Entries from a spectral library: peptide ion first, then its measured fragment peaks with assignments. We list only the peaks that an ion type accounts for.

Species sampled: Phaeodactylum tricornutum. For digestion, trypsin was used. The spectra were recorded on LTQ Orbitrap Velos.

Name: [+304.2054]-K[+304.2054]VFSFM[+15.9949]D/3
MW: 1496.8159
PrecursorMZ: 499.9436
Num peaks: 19
134.045 13 y1
207.113 6 FS-CO internal
217.082 31 y2-CH4SO
235.108 6 FS internal
263.069 5 y2-H2O
281.080 43 y2
295.110 6 FM[+15.9949] internal
305.208 6 tag ion
364.148 8 y3-CH4SO
369.256 100 b1(2+)
418.790 95 b2(2+)
428.148 10 y3
451.182 7 y4-CH4SO
478.610 53 p-CH4SO(3+)
492.324 56 b3(2+)
526.835 73 b4-H2O(2+)
535.841 84 b4(2+)
600.369 21 b5-H2O(2+)
609.374 29 b5(2+)
Confidence in the match: 0.99